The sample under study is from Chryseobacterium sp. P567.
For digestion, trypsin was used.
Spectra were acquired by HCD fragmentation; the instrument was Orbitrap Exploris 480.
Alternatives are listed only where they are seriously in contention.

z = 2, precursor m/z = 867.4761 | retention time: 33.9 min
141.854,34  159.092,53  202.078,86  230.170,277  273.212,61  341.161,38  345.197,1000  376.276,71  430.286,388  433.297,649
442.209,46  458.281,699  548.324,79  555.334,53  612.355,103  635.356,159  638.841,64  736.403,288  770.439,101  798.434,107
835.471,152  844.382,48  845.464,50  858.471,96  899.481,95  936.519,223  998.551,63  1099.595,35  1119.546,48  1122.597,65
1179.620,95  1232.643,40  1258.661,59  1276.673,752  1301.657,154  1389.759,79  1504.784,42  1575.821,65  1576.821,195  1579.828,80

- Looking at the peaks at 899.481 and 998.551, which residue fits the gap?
  The gap equals 99.070 and corresponds to valine (V), which has a residue mass of 99.068.

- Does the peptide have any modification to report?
  Yes, record a TMT 6/10/11-plex tag on the N-terminus and a TMT 6/10/11-plex tag on K12.

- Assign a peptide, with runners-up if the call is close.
  [+229.1629]-DIPGWTVTSDGK[+229.1629]
How sure: very high, 99%

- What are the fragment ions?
  159.09  immonium W
230.17  whole tag
341.16  internal PGW
345.20  b1+
376.28  y1+
430.29  a2+
433.30  y2+
442.21  internal PGWT
458.28  b2+
548.32  y3+
555.33  b3+
612.36  b4+
635.36  y4+
638.84  y10++
736.40  y5+
770.44  a5+
798.43  b5+
835.47  y6+
858.47  precursor-H2O++
899.48  b6+
936.52  y7+
998.55  b7+
1099.60  b8+
1122.60  y8+
1179.62  y9+
1258.66  y10-H2O+
1276.67  y10+
1301.66  b10+
1389.76  y11+

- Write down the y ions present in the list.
  y1, y2, y3, y4, y5, y6, y7, y8, y9, y10 and y11.

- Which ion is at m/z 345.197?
  m/z 345.197, ion b1+, the first residue (D), charge 1+.

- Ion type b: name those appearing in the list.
  b1, b2, b3, b4, b5, b6, b7, b8 and b10.

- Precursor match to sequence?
  The m/z should be 867.4773 in theory, so the error is -1.4 ppm.